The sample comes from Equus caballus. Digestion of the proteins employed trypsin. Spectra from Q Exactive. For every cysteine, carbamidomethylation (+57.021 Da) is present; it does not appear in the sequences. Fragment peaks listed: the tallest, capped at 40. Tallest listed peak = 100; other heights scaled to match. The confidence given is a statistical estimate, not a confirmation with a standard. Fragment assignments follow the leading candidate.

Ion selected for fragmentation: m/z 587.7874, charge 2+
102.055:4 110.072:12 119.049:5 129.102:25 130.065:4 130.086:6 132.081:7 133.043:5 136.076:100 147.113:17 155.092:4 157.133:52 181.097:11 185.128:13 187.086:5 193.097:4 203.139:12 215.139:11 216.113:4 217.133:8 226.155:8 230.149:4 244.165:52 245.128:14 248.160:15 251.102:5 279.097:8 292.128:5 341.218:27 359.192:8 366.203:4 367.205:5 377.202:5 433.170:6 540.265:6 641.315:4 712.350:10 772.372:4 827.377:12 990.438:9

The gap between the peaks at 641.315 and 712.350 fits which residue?
gap=71.035; residue=alanine (A); residue mass=71.037

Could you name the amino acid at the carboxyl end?
Residue: lysine (K).

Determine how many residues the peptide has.
The peptide is 10 residues long.

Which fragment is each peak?
mz,ion
136.08,imm. Y
157.13,a2+
129.10,y1-H2O+
147.11,y1+
248.16,y2+
185.13,b2+
827.38,y7+
712.35,y6+
990.44,y8+
359.19,y3-H2O+
279.10,internal YD
130.09,y1-NH3+
540.27,y4+
377.20,y3+
251.10,internal YD-CO
641.32,y5+
102.06,imm. E
230.15,y2-H2O+

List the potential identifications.
ALYDATYETK - 0.99

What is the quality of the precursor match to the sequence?
Expected m/z 587.7850; deviation +4.1 ppm.

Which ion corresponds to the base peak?
What appears at m/z 136.076 is imm. Y, namely the immonium ion of tyrosine.

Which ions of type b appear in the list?
b2.